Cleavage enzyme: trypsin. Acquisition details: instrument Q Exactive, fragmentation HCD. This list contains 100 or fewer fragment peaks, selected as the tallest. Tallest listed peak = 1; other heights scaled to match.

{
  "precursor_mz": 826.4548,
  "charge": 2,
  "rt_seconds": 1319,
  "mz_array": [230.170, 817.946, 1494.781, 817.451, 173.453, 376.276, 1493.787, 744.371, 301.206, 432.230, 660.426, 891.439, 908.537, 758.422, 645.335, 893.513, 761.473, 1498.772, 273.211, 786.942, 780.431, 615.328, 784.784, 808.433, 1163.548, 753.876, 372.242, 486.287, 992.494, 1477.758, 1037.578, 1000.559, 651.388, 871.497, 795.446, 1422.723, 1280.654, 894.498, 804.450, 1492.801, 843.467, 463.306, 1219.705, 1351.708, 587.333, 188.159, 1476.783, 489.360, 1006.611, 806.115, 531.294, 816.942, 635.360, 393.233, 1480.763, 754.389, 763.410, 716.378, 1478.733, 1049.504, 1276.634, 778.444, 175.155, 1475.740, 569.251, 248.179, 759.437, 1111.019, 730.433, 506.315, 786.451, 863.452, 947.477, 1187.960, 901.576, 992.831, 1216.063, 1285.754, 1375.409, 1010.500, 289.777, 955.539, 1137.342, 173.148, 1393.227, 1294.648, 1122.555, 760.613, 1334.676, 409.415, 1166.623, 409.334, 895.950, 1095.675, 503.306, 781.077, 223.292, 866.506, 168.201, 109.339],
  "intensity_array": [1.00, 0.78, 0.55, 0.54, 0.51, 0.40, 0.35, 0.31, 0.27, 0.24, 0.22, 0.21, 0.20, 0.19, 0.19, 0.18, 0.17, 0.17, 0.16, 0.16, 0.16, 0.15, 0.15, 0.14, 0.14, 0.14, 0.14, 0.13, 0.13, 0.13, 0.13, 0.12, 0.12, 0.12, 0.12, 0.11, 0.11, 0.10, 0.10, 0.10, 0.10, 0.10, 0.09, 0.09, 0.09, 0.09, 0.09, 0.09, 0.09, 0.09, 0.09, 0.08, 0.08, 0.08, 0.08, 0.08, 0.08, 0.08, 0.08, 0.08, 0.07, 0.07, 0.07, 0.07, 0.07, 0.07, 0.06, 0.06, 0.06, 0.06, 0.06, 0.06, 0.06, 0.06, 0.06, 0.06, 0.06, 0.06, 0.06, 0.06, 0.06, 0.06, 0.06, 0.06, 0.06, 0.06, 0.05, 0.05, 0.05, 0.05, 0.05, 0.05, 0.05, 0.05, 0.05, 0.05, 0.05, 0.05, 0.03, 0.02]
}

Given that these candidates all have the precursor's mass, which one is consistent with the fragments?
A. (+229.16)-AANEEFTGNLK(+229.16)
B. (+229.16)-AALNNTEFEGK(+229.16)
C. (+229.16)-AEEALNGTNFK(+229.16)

Candidate A. The matched b and y ions number 19 for A, 6 for B and 5 for C.

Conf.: 99%
Peaks accounted for: 230.170 cleaved tag, 273.211 a1, 301.206 b1, 372.242 b2, 376.276 y1, 486.287 b3, 489.360 y2, 587.333 a4, 615.328 b4, 660.426 y4, 716.378 a5, 744.371 b5, 761.473 y5, 817.451 prec-H2O 2+, 817.946 prec-NH3 2+, 891.439 b6, 908.537 y6, 992.494 b7, 1037.578 y7, 1049.504 b8, 1163.548 b9, 1166.623 y8, 1276.634 b10, 1280.654 y9, 1334.676 y10-NH3, 1351.708 y10